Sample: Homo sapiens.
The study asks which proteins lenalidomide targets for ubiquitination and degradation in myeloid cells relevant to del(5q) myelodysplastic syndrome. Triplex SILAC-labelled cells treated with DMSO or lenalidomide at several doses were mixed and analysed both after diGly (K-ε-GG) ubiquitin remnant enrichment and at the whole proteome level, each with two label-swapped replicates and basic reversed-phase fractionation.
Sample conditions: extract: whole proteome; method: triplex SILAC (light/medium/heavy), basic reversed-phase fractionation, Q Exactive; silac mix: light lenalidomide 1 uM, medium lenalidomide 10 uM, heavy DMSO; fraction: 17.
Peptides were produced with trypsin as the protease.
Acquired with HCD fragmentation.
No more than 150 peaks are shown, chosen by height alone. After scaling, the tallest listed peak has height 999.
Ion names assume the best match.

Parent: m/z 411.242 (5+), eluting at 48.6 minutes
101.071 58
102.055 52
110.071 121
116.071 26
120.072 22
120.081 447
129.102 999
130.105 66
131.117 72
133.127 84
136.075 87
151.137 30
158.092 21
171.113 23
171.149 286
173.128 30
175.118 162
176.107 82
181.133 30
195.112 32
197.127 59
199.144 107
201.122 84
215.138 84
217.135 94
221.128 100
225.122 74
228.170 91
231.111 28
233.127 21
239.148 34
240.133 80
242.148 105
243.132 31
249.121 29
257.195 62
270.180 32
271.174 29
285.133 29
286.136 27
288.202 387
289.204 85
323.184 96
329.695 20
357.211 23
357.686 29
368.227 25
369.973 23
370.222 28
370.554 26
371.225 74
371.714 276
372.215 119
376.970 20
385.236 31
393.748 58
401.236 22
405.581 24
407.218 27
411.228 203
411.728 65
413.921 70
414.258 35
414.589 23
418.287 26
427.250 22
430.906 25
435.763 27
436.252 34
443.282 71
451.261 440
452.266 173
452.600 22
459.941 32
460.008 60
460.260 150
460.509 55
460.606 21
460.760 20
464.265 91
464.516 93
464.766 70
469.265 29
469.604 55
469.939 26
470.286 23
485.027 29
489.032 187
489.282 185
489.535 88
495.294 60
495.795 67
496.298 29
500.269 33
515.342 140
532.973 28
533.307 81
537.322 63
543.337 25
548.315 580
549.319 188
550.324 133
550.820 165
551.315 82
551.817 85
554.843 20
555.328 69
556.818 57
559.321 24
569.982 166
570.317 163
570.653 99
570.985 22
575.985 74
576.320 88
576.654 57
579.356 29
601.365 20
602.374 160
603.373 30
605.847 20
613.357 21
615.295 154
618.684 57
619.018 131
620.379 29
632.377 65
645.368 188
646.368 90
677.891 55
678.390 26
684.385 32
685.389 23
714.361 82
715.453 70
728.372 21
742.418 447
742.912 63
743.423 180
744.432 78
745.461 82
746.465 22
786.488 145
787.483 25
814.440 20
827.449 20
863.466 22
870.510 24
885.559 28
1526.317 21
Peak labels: Imm-Q (101.071); Imm-E (102.055); Imm-Y (136.075); y1-NH3+ (158.092); a2+ (171.149); y1+ (175.118); b2-H2O+ (181.133); b2+ (199.144); y2-NH3+ (271.174); y2+ (288.202); y2+ isotope (289.204); y5++ (323.184); internal VKE (357.211); internal KEL (371.225); y6++ (371.714); y6++ isotope (372.215); b7++ (407.218); y10+++ (413.921); y10+++ isotope (414.258); y10+++ 2nd isotope (414.589); y7-NH3++ (427.250); y7++ (435.763); y3+ (451.261); y3+ isotope (452.266); internal KELE (500.269); y13+++ (532.973); y4+ (548.315); y4+ isotope (549.319); y4+ 2nd isotope (550.324); y9-NH3++ (555.328); y14+++ (575.985); y14+++ isotope (576.320); y14+++ 2nd isotope (576.654); y15+++ (618.684); y10++ (620.379); y5+ (645.368); y5+ isotope (646.368); y11++ (677.891); y11++ isotope (678.390); y6+ (742.418); y6+ isotope (743.423); y6+ 2nd isotope (744.432); y14++ (863.466); y7+ (870.510)
Peptide: VVKELEDLQKKPPPYLR, probability 0.99
Mods: none
Formula: C95H158N24O26
Monoisotopic mass: 2051.1779 Da
Explained intensity: 40%
From protein: Ubiquitin/ISG15-conjugating enzyme E2 L6 (UBE2L6, O14933)
Residues: 7-23
Protein's organism: Homo sapiens
Neutral mass: 2051.174 Da
Residues whose order the peaks leave open: L5-E6, L8-K10